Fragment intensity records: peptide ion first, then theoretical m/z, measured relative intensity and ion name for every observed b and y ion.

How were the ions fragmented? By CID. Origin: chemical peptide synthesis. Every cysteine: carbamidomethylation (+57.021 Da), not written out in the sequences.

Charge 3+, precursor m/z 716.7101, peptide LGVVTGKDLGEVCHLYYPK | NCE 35
"244.17","138" "y2"
"270.18","117" "b3"
"328.21","5" "b7(2+)"
"342.19","146" "y5(2+)"
"369.25","54" "b4"
"407.23","156" "y3"
"410.72","65" "y6(2+)"
"442.27","61" "b9(2+)"
"470.30","40" "b5"
"490.74","144" "y7(2+)"
"527.32","16" "b6"
"535.30","32" "b11(2+)"
"540.27","169" "y8(2+)"
"570.29","138" "y4"
"584.83","19" "b12(2+)"
"604.79","22" "y9(2+)"
"633.30","78" "y10(2+)"
"655.41","55" "b7"
"664.85","24" "b13(2+)"
"683.38","114" "y5"
"689.84","418" "y11(2+)"
"733.38","72" "b14(2+)"
"747.36","76" "y12(2+)"
"770.44","181" "b8"
"789.92","153" "b15(2+)"
"811.41","72" "y13(2+)"
"820.44","172" "y6"
"839.92","512" "y14(2+)"
"871.45","292" "b16(2+)"
"883.52","52" "b9"
"890.44","999" "y15(2+)"
"939.97","670" "y16(2+)"
"940.55","670" "b10"
"952.98","569" "b17(2+)"
"980.47","229" "y7"
"989.51","118" "y17(2+)"
"1001.51","12" "b18(2+)"
"1018.02","135" "y18(2+)"
"1069.59","158" "b11"
"1079.53","52" "y8"
"1168.66","61" "b12"
"1208.58","17" "y9"
"1265.60","35" "y10"
"1328.69","30" "b13"
"1378.68","22" "y11"
"1465.75","1" "b14"
"1493.71","18" "y12"
"1621.80","1" "y13"

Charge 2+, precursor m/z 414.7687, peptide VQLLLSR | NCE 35
"175.12","10" "y1"
"228.13","486" "b2"
"244.66","2" "y4(2+)"
"262.15","74" "y2"
"301.21","3" "y5(2+)"
"341.22","189" "b3"
"365.23","56" "y6(2+)"
"375.24","142" "y3"
"454.30","61" "b4"
"488.32","316" "y4"
"567.39","33" "b5"
"601.40","999" "y5"
"654.42","6" "b6"
"729.46","24" "y6"

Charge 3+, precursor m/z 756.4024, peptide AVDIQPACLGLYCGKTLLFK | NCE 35
"286.14","66" "b3"
"294.18","1" "y2"
"375.25","1" "y6(2+)"
"399.22","66" "b4"
"407.27","1" "y3"
"483.78","4" "y8(2+)"
"520.35","3" "y4"
"527.28","75" "b5"
"565.31","8" "y9(2+)"
"621.40","1" "y5"
"621.85","5" "y10(2+)"
"624.34","18" "b6"
"650.36","19" "y11(2+)"
"695.37","6" "b7"
"706.90","4" "y12(2+)"
"749.49","2" "y6"
"786.92","12" "y13(2+)"
"806.51","3" "y7"
"822.44","14" "y14(2+)"
"855.40","3" "b8"
"870.96","999" "y15(2+)"
"874.43","4" "b16(2+)"
"930.97","2" "b17(2+)"
"934.99","510" "y16(2+)"
"968.49","5" "b9"
"987.51","3" "b18(2+)"
"991.53","122" "y17(2+)"
"1049.05","506" "y18(2+)"
"1098.58","1" "y19(2+)"
"1129.61","1" "y9"
"1138.59","2" "b11"
"1301.66","1" "b12"
"1461.69","1" "b13"

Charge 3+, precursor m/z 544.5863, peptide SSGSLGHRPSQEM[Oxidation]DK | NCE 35
"175.07","47" "b2"
"205.09","1" "y3(2+)"
"232.09","7" "b3"
"262.14","6" "y2"
"269.61","2" "y4(2+)"
"319.12","26" "b4"
"391.70","68" "b8(2+)"
"409.18","23" "y3"
"425.68","44" "y7(2+)"
"432.21","27" "b5"
"440.23","5" "b9(2+)"
"483.74","4" "b10(2+)"
"489.23","11" "b6"
"503.73","76" "y8(2+)"
"547.77","2" "b11(2+)"
"572.26","229" "y9(2+)"
"600.77","470" "y10(2+)"
"612.29","43" "b12(2+)"
"626.29","25" "b7"
"657.32","210" "y11(2+)"
"666.28","6" "y5"
"685.81","15" "b13(2+)"
"700.83","192" "y12(2+)"
"729.34","999" "y13(2+)"
"743.32","160" "b14(2+)"
"753.31","12" "y6"
"772.86","118" "y14(2+)"
"782.39","28" "b8"
"850.36","66" "y7"
"879.44","1" "b9"
"966.48","1" "b10"
"1006.46","4" "y8"
"1094.53","1" "b11"
"1143.52","1" "y9"
"1313.63","1" "y11"

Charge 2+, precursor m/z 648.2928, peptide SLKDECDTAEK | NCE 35
"201.12","7" "b2"
"276.16","24" "y2"
"282.14","1" "y5(2+)"
"287.15","1" "b5(2+)"
"329.22","15" "b3"
"347.19","22" "y3"
"367.16","1" "b6(2+)"
"424.68","1" "b7(2+)"
"444.25","79" "b4"
"448.24","230" "y4"
"475.20","5" "b8(2+)"
"548.23","999" "y9(2+)"
"563.27","41" "y5"
"573.29","57" "b5"
"575.24","5" "b10(2+)"
"604.78","64" "y10(2+)"
"723.30","121" "y6"
"733.32","17" "b6"
"848.35","204" "b7"
"852.34","178" "y7"
"949.39","61" "b8"
"967.37","635" "y8"
"1020.43","43" "b9"
"1095.46","147" "y9"
"1149.47","112" "b10"
"1208.55","1" "y10"

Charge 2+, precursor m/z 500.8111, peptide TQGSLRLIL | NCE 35
"230.11","282" "b2"
"245.19","45" "y2"
"287.14","25" "b3"
"322.18","11" "b6(2+)"
"358.27","13" "y3"
"374.17","19" "b4"
"378.72","219" "b7(2+)"
"386.26","4" "y7(2+)"
"435.26","999" "b8(2+)"
"450.29","38" "y8(2+)"
"487.25","11" "b5"
"514.37","55" "y4"
"627.46","62" "y5"
"643.35","70" "b6"
"714.49","60" "y6"
"756.44","197" "b7"
"771.51","851" "y7"
"869.52","99" "b8"
"899.57","2" "y8"

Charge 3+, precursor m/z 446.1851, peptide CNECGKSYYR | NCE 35
"175.12","50" "y1"
"251.13","26" "y3(2+)"
"275.08","142" "b2"
"294.64","52" "y4(2+)"
"338.18","289" "y2"
"358.69","107" "y5(2+)"
"375.14","76" "b6(2+)"
"387.20","259" "y6(2+)"
"404.12","200" "b3"
"418.65","148" "b7(2+)"
"467.22","605" "y7(2+)"
"500.19","13" "b8(2+)"
"501.25","237" "y3"
"531.74","999" "y8(2+)"
"564.15","49" "b4"
"588.28","772" "y4"
"588.76","772" "y9(2+)"
"621.18","69" "b5"
"716.37","10" "y5"
"749.27","36" "b6"
"773.39","11" "y6"

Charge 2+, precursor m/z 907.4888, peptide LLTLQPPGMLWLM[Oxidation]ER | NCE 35
"304.16","2" "y2"
"328.22","20" "b3"
"441.31","19" "b4"
"451.20","6" "y3"
"526.26","3" "y8(2+)"
"564.28","15" "y4"
"569.37","146" "b5"
"574.78","4" "y9(2+)"
"623.31","178" "y10(2+)"
"666.42","15" "b6"
"687.34","21" "y11(2+)"
"743.88","12" "y12(2+)"
"750.36","32" "y5"
"763.47","7" "b7"
"794.40","31" "y13(2+)"
"820.49","5" "b8"
"850.95","8" "y14(2+)"
"863.44","27" "y6"
"951.53","12" "b9"
"994.48","5" "y7"
"1051.51","11" "y8"
"1064.62","15" "b10"
"1148.56","47" "y9"
"1245.61","999" "y10"
"1250.70","10" "b11"
"1363.78","7" "b12"
"1373.67","54" "y11"
"1486.75","4" "y12"
"1510.82","3" "b13"
"1587.80","3" "y13"
"1639.86","3" "b14"

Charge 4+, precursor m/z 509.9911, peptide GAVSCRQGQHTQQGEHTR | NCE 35
"175.12","27" "y1"
"181.43","1" "y4(3+)"
"200.43","27" "y5(3+)"
"207.12","80" "y3(2+)"
"228.13","153" "b3"
"276.17","87" "y2"
"300.15","44" "y5(2+)"
"315.17","84" "b4"
"316.15","20" "b6(2+)"
"361.17","3" "b10(3+)"
"365.18","100" "y9(3+)"
"380.18","10" "b7(2+)"
"394.85","37" "b11(3+)"
"407.86","5" "y10(3+)"
"413.23","366" "y3"
"426.87","49" "y11(3+)"
"437.54","41" "b12(3+)"
"469.56","160" "y12(3+)"
"472.72","39" "b9(2+)"
"480.23","35" "b13(3+)"
"521.59","104" "y13(3+)"
"541.25","106" "b10(2+)"
"542.25","131" "b15(3+)"
"542.27","131" "y4"
"547.26","452" "y9(2+)"
"574.93","948" "y14(3+)"
"587.93","101" "b16(3+)"
"591.78","108" "b11(2+)"
"599.29","275" "y5"
"611.29","55" "y10(2+)"
"621.62","39" "b17(3+)"
"631.30","999" "b6"
"639.80","130" "y11(2+)"
"655.80","181" "b12(2+)"
"660.65","69" "y17(3+)"
"703.83","14" "y12(2+)"
"719.83","136" "b13(2+)"
"727.35","97" "y6"
"748.34","190" "b14(2+)"
"759.36","36" "b7"
"816.38","25" "b8"
"855.41","86" "y7"
"861.90","14" "y14(2+)"
"905.41","4" "y15(2+)"
"944.44","39" "b9"
"956.45","42" "y8"
"1093.51","6" "y9"
"1182.54","1" "b11"

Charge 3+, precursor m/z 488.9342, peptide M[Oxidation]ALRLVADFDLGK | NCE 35
"147.11","39" "y1"
"159.11","15" "y3(2+)"
"204.13","24" "y2"
"219.08","83" "b2"
"244.64","74" "b4(2+)"
"301.18","302" "b5(2+)"
"317.22","227" "y3"
"332.16","37" "b3"
"347.67","44" "y6(2+)"
"350.71","500" "b6(2+)"
"383.19","117" "y7(2+)"
"386.23","167" "b7(2+)"
"432.25","112" "y4"
"432.73","112" "y8(2+)"
"443.74","172" "b8(2+)"
"489.27","6" "y9(2+)"
"517.28","45" "b9(2+)"
"567.32","92" "y10(2+)"
"574.79","114" "b10(2+)"
"579.31","206" "y5"
"601.35","364" "b5"
"623.86","479" "y11(2+)"
"631.33","17" "b11(2+)"
"659.38","218" "y12(2+)"
"659.84","218" "b12(2+)"
"694.34","362" "y6"
"700.42","249" "b6"
"765.38","999" "y7"
"771.45","51" "b7"
"864.45","30" "y8"
"886.48","21" "b8"
"977.53","8" "y9"
"1033.55","2" "b9"
"1148.58","3" "b10"